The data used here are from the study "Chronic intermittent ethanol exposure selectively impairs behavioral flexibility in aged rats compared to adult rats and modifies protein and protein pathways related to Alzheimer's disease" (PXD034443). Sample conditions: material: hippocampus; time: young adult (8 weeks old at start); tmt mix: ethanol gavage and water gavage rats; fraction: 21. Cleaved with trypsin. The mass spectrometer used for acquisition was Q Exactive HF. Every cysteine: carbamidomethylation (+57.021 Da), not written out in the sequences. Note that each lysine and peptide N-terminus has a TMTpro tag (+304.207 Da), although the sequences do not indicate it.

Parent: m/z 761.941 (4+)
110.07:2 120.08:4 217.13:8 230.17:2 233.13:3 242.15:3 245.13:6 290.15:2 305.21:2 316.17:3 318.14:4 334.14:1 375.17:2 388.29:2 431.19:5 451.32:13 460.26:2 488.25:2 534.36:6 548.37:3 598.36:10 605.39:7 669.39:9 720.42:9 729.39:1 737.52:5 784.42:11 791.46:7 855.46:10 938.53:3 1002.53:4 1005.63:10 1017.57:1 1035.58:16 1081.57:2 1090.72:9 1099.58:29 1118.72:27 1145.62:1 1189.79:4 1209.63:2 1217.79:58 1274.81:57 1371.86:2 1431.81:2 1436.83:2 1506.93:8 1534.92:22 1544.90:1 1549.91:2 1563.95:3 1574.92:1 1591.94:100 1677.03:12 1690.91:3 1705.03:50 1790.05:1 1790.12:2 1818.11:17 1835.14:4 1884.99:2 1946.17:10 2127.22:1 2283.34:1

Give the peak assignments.
* 120.08 = Imm-F
* 217.13 = internal PF-CO
* 242.15 = internal LQ
* 245.13 = internal PF
* 305.21 = whole tag
* 316.17 = internal PFA
* 318.14 = internal GPY
* 334.14 = internal FAD
* 375.17 = internal GPYG
* 431.19 = internal PFAD
* 451.32 = y1
* 534.36 = y2-CH4SO
* 598.36 = y2
* 605.39 = y3-CH4SO
* 669.39 = y3
* 720.42 = y4-CH4SO
* 737.52 = b1
* 784.42 = y4
* 791.46 = y5-CH4SO
* 855.46 = y5
* 938.53 = y6-CH4SO
* 1002.53 = y6
* 1005.63 = b4
* 1035.58 = y7-CH4SO
* 1081.57 = y7-H2O
* 1090.72 = a5
* 1099.58 = y7
* 1118.72 = b5
* 1145.62 = y19-H2O++
* 1189.79 = a6
* 1209.63 = y8-H2O
* 1217.79 = b6
* 1274.81 = b7
* 1371.86 = b8
* 1506.93 = a9
* 1534.92 = b9
* 1563.95 = a10
* 1574.92 = b10-NH3
* 1591.94 = b10
* 1677.03 = a11
* 1705.03 = b11
* 1790.12 = a12
* 1818.11 = b12
* 1946.17 = b13

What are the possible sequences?
#1 KGPNIVGPYGILQPFADAM[Oxidation]K (prob. 0.99)